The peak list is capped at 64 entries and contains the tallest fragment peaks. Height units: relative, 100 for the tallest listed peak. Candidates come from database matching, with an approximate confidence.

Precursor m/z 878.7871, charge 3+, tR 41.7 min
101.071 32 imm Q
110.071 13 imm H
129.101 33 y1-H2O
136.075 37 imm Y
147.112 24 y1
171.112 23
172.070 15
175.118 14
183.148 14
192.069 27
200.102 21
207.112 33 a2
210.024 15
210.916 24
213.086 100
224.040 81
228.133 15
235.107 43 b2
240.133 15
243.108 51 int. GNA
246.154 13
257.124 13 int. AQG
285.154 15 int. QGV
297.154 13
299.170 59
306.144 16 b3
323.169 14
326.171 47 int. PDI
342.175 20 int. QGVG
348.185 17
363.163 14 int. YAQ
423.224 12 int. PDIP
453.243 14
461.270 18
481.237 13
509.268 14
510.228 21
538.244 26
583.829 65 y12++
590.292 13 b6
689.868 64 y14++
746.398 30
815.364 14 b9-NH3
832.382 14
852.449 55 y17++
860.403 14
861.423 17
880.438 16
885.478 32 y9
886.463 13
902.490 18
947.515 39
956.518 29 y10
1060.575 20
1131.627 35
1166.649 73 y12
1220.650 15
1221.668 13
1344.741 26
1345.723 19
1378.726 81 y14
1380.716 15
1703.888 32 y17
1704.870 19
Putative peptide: AYAQGVGNAVPDIPDPIAGHATTGTLK
Chance of being right: 90%
Precursor error: -2.1 ppm | Intensity explained: 49% | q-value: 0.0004 | Measured neutral mass: 2633.339 Da | Order taken from the database: A1-Y2, Q4-V6, G7-V10, P11-I13, P14-D15, P16-I17, G19-L26

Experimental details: Protease: trypsin. Instrument for these spectra: Q Exactive HF.